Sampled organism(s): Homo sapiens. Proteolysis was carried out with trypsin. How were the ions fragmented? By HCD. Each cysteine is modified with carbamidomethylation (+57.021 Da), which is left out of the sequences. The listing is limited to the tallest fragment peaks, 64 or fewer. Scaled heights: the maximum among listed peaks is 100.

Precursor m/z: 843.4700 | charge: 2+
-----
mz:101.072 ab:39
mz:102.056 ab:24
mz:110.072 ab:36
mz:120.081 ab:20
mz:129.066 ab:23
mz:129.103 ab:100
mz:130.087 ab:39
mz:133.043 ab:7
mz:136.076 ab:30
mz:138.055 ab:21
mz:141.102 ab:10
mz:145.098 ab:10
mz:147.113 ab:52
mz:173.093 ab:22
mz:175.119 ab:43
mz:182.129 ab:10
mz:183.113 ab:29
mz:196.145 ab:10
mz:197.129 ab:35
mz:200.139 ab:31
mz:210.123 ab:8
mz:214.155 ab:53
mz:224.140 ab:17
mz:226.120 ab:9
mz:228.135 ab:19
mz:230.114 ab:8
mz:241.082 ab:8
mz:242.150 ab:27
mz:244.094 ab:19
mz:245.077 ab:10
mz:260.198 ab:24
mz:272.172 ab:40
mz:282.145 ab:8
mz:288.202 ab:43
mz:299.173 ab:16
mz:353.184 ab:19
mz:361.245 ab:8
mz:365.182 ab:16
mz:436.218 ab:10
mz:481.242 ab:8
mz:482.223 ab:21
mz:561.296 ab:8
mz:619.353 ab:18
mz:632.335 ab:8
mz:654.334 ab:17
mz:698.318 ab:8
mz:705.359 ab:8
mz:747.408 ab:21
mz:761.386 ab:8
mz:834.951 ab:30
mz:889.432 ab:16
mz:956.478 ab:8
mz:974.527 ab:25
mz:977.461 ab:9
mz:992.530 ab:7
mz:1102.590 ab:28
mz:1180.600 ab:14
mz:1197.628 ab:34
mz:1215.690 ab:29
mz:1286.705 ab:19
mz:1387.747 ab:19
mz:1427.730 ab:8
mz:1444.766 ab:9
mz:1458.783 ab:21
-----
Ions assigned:
175.119  y1 +R
619.353  y5
747.408  y6 +Q
974.527  y8 +NL
1102.590  y9 +Q
1215.690  y10 +L
1286.705  y11 +A
1387.747  y12 +T
1458.783  y13 +A
228.135  b2 +QV
299.173  b3 +A
210.123  b2-18
282.145  b3-17
101.072  a1
200.139  a2
834.951  p-17(2+)
Ranking:
- QVATALQNLQTKTNR | firm, 99%
Modifications: none | Chemical formula: C70H124N24O24 | Matched intensity: 28% | Protein match: Vinculin (VCL, P18206) | Residues the ladder does not order: Q1-V2, N8-L9, T11-N14